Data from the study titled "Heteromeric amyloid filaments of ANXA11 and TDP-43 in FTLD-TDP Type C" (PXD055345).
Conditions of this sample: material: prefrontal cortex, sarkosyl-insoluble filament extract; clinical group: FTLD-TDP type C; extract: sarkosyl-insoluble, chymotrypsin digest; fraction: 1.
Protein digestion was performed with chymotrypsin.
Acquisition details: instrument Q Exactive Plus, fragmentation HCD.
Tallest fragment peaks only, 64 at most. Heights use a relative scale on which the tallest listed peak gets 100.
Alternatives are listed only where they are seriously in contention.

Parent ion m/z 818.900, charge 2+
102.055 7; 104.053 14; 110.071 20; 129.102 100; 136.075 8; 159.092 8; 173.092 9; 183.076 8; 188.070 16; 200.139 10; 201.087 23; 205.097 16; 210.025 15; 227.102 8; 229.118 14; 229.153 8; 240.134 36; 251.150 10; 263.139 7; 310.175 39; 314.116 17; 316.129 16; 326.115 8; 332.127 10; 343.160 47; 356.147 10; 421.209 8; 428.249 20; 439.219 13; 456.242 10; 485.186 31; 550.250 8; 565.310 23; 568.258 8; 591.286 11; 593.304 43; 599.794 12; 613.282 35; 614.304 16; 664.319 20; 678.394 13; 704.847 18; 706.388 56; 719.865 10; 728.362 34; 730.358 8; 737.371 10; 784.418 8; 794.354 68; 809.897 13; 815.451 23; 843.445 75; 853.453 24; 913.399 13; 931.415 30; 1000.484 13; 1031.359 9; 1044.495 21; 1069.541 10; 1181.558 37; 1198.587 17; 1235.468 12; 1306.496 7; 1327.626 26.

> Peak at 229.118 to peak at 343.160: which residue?
Subtraction gives 114.042, which matches the residue mass of asparagine (N) (114.043).

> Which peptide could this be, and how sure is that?
LDNIHLHPEEEKY - 0.99

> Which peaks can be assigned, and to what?
102.06 imm. E; 110.07 imm. H; 136.08 imm. Y; 227.10 int PE; 229.12 b2; 251.15 int IH; 310.18 y2; 343.16 b3; 356.15 int PEE; 421.21 y3-H2O; 428.25 a4; 439.22 y3; 456.24 b4; 485.19 int PEEE; 550.25 y4-H2O; 565.31 a5; 568.26 y4; 591.29 y9++; 593.30 b5; 599.79 b10++; 613.28 int PEEEK; 664.32 b11++; 678.39 a6; 704.85 y11++; 706.39 b6; 728.36 b12++; 794.35 y6; 809.90 p-H2O++; 815.45 a7; 843.45 b7; 913.40 y7-H2O; 931.42 y7; 1044.50 y8; 1069.54 b9; 1181.56 y9; 1198.59 b10; 1327.63 b11

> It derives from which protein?
UBX domain-containing protein 6 (UBXN6, Q9BZV1), residues 182 to 194.

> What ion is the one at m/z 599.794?
The ion b10++ accounts for m/z 599.794: the first 10 residues (LDNIHLHPEE), charge 2+.

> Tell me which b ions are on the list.
b2, b3, b4, b5, b6, b7, b9, b10, b11 and b12.